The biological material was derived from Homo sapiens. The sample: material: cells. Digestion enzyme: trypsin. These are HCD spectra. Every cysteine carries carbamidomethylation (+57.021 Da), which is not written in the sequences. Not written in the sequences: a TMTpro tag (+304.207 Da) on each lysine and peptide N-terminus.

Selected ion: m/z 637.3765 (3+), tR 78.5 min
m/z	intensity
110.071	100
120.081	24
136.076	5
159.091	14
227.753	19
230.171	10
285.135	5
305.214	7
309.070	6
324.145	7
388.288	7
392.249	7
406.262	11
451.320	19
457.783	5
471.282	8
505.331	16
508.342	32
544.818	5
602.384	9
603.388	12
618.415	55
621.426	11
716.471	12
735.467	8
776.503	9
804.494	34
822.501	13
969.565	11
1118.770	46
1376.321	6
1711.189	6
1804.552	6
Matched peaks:
110.071 imm H
120.081 imm F
159.091 imm W
285.135 int(HF)
305.214 cleaved tag
324.145 int(WH)
392.249 b1
451.320 y1
471.282 b5++
505.331 b2
508.342 y2
544.818 b6++
618.415 b3
621.426 y3
735.467 y4
776.503 a4
804.494 b4
822.501 y5
969.565 y6
Top candidate: SLLWHFSNLGK
Match confidence: 0.99
Elemental formula: C78[13C]14H142N18[15N]4O21 | Mass error: +0.3 ppm | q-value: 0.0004 | Protein match: Asparagine synthetase domain-containing protein 1 (ASNSD1, Q9NWL6) | Residues: 142-152